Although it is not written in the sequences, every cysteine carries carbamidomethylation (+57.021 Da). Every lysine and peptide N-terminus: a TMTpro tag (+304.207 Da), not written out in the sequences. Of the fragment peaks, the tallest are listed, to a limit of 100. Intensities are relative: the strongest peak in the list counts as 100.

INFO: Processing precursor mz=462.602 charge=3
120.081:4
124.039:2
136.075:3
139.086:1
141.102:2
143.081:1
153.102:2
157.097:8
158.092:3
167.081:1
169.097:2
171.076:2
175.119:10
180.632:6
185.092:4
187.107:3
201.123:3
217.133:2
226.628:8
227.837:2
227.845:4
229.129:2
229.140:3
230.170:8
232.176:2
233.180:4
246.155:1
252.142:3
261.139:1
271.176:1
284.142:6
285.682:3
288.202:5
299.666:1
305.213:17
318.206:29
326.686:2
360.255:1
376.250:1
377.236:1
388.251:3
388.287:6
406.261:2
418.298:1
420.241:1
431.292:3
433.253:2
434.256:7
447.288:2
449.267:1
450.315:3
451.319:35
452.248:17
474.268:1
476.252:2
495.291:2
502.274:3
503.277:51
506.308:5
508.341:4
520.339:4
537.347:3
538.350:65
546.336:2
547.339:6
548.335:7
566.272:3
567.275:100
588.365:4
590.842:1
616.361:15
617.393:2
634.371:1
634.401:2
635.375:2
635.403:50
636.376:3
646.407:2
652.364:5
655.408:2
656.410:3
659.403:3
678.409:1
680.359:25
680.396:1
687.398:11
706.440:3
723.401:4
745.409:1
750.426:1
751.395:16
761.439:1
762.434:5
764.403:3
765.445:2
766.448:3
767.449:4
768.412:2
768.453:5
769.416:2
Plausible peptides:
- M(+15.99)DLAPSK | very high, 99%
Elemental formula: C48[13C]14H106N10[15N]4O18S | Share of listed intensity explained: 67% | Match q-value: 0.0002 | Protein: Microtubule-associated protein 4 (MAP4, P27816) | Neutral mass: 1384.784 Da
Identified fragments: b_2 (567.275) | y_2 (538.350) | b_2-CH4SO (503.277) | y_3 (635.403) | y_1 (451.319) | y_3++ (318.206) | b_3 (680.359) | whole tag (305.213) | b_1 (452.248) | b_4 (751.395) | b_3-CH4SO (616.361) | b_4-CH4SO (687.398) | PS-CO internal (157.097) | a_3 (652.364) | PS internal (185.092) | a_4 (723.401) | y_2-H2O (520.339) | y_4 (706.440) | y_3-H2O (617.393) | AP-CO internal (141.102) | AP internal (169.097) | PS-H2O internal (167.081)

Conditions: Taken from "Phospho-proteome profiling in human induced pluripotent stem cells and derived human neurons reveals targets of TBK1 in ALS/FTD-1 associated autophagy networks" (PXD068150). Sample organism: Homo sapiens. Conditions of this sample: method: TMTpro 18-plex, Orbitrap HCD MS2. The digest was prepared with trypsin. These are HCD spectra.